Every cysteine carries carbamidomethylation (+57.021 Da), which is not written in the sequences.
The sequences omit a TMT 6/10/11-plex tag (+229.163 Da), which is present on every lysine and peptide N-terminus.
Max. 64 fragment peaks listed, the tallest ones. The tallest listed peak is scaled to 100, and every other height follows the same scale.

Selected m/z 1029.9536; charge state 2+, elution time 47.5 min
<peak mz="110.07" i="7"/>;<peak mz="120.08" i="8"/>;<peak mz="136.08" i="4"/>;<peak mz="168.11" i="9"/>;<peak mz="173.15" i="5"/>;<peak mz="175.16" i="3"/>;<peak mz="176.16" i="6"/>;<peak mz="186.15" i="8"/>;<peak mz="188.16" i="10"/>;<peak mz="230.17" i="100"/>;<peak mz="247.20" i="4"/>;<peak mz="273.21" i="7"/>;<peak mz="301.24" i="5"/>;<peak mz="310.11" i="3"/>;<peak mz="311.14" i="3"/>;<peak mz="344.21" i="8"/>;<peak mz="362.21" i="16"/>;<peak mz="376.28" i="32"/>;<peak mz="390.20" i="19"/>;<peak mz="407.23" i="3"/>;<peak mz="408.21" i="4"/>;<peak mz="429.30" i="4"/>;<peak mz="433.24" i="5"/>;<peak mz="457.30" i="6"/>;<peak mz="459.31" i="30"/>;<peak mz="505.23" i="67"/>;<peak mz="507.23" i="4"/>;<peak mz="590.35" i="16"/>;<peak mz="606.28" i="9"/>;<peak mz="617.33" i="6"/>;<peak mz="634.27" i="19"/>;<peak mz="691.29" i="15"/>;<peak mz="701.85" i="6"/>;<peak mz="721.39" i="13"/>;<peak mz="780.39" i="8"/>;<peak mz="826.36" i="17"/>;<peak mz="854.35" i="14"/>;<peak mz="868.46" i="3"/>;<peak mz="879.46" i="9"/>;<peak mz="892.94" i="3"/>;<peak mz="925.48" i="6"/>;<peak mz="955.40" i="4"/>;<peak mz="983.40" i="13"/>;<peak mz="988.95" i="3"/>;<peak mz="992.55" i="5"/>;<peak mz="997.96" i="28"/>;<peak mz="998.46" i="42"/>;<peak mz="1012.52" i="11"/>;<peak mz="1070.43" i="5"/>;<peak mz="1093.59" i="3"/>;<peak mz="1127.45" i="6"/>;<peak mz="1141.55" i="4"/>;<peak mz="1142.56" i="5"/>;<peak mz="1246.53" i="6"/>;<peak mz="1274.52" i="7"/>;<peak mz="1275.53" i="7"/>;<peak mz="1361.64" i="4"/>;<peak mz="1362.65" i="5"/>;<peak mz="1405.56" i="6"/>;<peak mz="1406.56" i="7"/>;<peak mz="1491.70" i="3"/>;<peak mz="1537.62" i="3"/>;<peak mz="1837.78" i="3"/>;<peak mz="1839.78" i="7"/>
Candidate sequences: {"CDEGYESGFMM(ox)MK": "55%", "CDEGYESGFMMM(ox)K": "40%", "CDEGYESGFM(ox)MMK": "5%"}
Too few site-determining ions to place the modification firmly.
Observed mass: 2057.893 Da
Ions assigned under the best match: [(230.17, "cleaved tag"), (505.23, "b2"), (998.46, "parent-CH4SO(2+) iso1"), (376.28, "y1"), (997.96, "parent-CH4SO(2+)"), (390.20, "b1"), (634.27, "b3"), (826.36, "y12-H2O(2+)"), (590.35, "y3-CH4SO"), (362.21, "a1"), (691.29, "b4"), (854.35, "b5"), (983.40, "b6"), (721.39, "y4-CH4SO"), (1012.52, "y7-CH4SO"), (606.28, "a3"), (120.08, "immonium F"), (1275.53, "b9 iso1"), (1274.52, "b9"), (1406.56, "b10 iso1"), (925.48, "y6-CH4SO"), (1405.56, "b10"), (1127.45, "b8"), (1246.53, "a9"), (1142.56, "y8-CH4SO iso1"), (1362.65, "y10-CH4SO iso1"), (1070.43, "b7"), (955.40, "a6"), (1361.64, "y10-CH4SO"), (136.08, "immonium Y"), (1141.55, "y8-CH4SO"), (868.46, "y5-CH4SO")]

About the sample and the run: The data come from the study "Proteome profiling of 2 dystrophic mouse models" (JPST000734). Material from Mus musculus was analysed. Experimental condition: strain: C57BL/6 background; material: tibialis anterior muscle; health: mixed: healthy and Duchenne muscular dystrophy models; time: 16 weeks of age; multiplexed genotypes: wild type, mdx, mdx52 (3 mice each); fraction: IEF fraction 24. The digesting enzyme was trypsin. Setup: Q Exactive, HCD.